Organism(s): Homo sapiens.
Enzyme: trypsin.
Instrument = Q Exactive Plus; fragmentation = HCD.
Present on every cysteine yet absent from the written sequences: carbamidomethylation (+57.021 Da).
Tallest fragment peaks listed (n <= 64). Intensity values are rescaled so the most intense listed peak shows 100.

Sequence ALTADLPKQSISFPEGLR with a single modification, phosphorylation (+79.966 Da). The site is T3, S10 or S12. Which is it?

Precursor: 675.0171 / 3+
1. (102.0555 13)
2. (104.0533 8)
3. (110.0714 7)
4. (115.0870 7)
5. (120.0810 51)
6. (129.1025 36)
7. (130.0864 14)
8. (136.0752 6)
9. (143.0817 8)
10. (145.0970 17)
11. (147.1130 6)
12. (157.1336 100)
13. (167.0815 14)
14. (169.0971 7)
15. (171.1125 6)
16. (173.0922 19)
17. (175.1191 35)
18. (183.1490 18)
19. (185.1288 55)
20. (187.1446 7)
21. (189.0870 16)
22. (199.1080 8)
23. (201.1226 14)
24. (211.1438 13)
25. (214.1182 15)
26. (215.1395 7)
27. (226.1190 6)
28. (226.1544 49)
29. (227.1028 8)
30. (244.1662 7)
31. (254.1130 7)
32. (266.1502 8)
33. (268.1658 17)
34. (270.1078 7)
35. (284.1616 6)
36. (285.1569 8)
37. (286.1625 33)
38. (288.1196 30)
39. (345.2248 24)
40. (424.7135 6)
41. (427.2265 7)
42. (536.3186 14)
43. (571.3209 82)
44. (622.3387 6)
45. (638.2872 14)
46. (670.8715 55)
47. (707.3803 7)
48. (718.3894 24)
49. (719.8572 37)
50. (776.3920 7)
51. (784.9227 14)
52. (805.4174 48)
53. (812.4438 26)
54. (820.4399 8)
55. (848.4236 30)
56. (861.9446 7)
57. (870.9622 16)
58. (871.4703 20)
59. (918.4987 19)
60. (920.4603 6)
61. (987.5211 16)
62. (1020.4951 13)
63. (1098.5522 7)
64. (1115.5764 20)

On the basis of y7+ at 805.4174 and y8+ at 918.4987, the site that fits is S10, not S12. The site that agrees with y12++ at 719.8572 and y13++ at 776.3920 is S10 and not T3. Modified at S10: ALTADLPKQS(ph)ISFPEGLR.

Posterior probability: 99%
Ions assigned: 157.1336 a2+; 571.3209 y5+; 670.8715 y12-H3PO4++; 185.1288 b2+; 120.0810 imm. F; 226.1544 internal-PK; 805.4174 y7+; 719.8572 y12++; 175.1191 y1+; 286.1625 y5++; 288.1196 internal-TAD; 345.2248 y3+; 718.3894 y6+; 871.4703 y16-H3PO4++ iso1; 1115.5764 y10-H3PO4+; 173.0922 internal-TA; 918.4987 y8+; 183.1490 internal-LP-CO; 145.0970 internal-TA-CO; 268.1658 b3-H2O+; 870.9622 y16-H3PO4++; 987.5211 y9-H3PO4+; 784.9227 y14-H3PO4++; 201.1226 internal-IS; 211.1438 internal-LP; 102.0555 imm. E; 227.1028 internal-PE; 199.1080 internal-PE-CO; 820.4399 y15-H3PO4++; 270.1078 internal-TAD-H2O; 776.3920 y13++; 215.1395 internal-LT; 187.1446 internal-LT-CO; 171.1125 internal-GL; 622.3387 y11-H3PO4++